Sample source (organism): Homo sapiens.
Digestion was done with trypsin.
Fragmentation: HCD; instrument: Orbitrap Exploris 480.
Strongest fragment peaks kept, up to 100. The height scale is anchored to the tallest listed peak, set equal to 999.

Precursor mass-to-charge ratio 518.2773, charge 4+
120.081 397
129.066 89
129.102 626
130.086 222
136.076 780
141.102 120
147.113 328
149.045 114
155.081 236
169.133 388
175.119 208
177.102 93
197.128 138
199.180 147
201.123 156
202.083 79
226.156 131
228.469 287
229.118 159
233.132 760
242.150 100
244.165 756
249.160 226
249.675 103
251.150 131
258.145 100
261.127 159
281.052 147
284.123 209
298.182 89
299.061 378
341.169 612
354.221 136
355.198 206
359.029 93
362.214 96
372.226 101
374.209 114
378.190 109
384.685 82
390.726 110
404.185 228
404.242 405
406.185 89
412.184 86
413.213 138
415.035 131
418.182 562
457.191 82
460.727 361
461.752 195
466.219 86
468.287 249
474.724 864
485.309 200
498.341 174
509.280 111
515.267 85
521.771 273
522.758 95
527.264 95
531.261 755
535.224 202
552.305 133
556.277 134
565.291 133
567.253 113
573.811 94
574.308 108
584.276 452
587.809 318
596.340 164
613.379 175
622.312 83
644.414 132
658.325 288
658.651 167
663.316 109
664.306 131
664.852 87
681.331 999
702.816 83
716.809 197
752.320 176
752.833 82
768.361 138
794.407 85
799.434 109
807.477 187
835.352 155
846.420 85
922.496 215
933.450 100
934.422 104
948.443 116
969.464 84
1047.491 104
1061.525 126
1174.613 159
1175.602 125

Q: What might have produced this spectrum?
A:
#1 GNGHFQGHLLLPGEQIQPK (99%)

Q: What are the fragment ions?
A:
mz,ion
120.081,imm. F
129.102,y1-18
130.086,y1-17
147.113,y1
226.156,y2-18
244.165,y2
284.123,internal PGE
355.198,y3-17
372.226,y3
412.184,internal PGEQ
418.182,b8^2
466.219,b9-17^2
468.287,y4-17
474.724,b9^2
485.309,y4
522.758,b10-17^2
531.261,b10^2
587.809,b11^2
596.340,y5-17
664.852,b13^2
799.434,y7
835.352,b8
948.443,b9
1061.525,b10
1174.613,b11